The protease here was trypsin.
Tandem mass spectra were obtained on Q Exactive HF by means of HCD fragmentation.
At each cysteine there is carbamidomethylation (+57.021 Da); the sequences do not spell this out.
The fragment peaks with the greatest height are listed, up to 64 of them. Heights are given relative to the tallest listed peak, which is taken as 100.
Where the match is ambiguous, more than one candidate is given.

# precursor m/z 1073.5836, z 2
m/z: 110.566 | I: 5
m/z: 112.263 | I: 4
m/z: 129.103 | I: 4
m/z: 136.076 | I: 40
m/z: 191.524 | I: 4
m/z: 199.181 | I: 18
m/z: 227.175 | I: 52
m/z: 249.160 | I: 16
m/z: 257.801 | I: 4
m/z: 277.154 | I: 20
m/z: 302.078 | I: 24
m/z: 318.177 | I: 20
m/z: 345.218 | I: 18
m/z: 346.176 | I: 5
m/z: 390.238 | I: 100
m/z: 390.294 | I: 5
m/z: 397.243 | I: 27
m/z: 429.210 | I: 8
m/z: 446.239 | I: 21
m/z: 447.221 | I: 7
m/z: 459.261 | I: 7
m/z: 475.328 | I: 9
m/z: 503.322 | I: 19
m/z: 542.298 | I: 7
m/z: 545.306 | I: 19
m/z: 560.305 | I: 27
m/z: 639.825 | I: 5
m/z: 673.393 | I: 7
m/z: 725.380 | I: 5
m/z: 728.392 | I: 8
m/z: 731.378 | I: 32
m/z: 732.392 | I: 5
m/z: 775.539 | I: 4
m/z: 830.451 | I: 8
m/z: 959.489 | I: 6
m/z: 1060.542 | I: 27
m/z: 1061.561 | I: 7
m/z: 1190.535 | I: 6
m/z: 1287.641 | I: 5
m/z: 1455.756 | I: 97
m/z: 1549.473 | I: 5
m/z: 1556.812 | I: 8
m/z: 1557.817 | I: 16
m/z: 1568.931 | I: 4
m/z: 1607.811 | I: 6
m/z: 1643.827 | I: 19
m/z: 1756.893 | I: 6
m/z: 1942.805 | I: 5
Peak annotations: 318.177 (y3 +GNK), 446.239 (y4 +Q), 545.306 (y5 +V), 731.378 (y6 +W), 830.451 (y7 +V), 959.489 (y8 +E), 1060.542 (y9 +T), 1455.756 (y13), 728.392 (y13++), 1556.812 (y14 +T), 1643.827 (y15 +S), 1756.893 (y16 +L), 227.175 (b2 +LL), 390.238 (b3 +Y), 503.322 (b4 +L), 129.103 (y1-H2O), 429.210 (y4-NH3), 673.393 (b6-H2O), 199.181 (a2), 475.328 (a4), 249.160 (int LY-CO), 277.154 (int LY), 136.076 (imm Y)
Ranked matches:
1) LLYLSTPANITEVWVQGNK | 99%
Elemental formula: C99H156N24O29 | Precursor mass error: +2.6 ppm | Matched intensity: 72% | Bond coverage: 12 of 18 | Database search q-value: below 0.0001 | Source protein: Guanine deaminase (BSQ49_09050, A0A3Q8CA90) | Organism: Liquorilactobacillus hordei | Order taken from the database: P7-I10, G17-K19